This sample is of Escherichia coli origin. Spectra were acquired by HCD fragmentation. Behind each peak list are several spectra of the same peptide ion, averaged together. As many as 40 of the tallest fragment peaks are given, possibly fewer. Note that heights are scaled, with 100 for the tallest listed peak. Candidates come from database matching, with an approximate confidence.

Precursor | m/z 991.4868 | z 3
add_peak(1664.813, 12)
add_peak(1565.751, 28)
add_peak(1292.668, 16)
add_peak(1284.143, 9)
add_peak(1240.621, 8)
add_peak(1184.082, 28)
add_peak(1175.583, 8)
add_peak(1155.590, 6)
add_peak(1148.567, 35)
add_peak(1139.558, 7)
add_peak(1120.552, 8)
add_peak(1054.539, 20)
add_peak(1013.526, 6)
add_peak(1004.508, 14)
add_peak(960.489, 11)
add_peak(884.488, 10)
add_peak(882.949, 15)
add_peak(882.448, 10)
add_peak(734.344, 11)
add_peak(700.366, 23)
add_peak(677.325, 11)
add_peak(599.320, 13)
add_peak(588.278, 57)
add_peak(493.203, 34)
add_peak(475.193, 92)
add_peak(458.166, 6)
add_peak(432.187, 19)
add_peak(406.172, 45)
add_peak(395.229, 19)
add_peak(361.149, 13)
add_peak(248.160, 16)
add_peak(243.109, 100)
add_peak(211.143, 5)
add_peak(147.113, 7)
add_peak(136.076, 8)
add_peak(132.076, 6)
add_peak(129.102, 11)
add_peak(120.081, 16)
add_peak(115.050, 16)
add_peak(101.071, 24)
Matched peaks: 243.109 is b2+, 475.193 is b4-H2O+, 588.278 is b5-H2O+, 406.172 is b3+, 1148.567 is y23++, 493.203 is b4+, 1184.082 is y24++, 1565.751 is b16+, 101.071 is Q immonium, 700.366 is y6+, 1054.539 is y21++, 395.229 is y3+, 248.160 is y2+, 120.081 is F immonium, 1292.668 is y12+, 115.050 is b1+, 882.949 is y17++ 13C, 361.149 is int AGMT, 599.320 is y5+, 1664.813 is y16+, 960.489 is y19++, 734.344 is b7+, 677.325 is b6+, 129.102 is y1-H2O+, 882.448 is y17++, 884.488 is y8+, 1284.143 is y26++, 1175.583 is y24-NH3++, 1240.621 is y25++, 136.076 is Y immonium, 1139.558 is y23-H2O++, 147.113 is y1+, 1013.526 is y9+, 1155.590 is y11+
Rank 1: [Carbamyl]-AQYSIAGMTSGVVVGTDHAAEAITGFFTK (prob. 0.99)
Modifications: carbamylation on the N-terminus
Elemental formula: C131H202N34O43S
Calculated mass: 2971.4386 Da
Explained intensity: 93%
Bonds covered: 21 of 28
Protein: NH(3)-dependent NAD(+) synthetase (nadE, P18843)
Location: 145-173
Species: Escherichia coli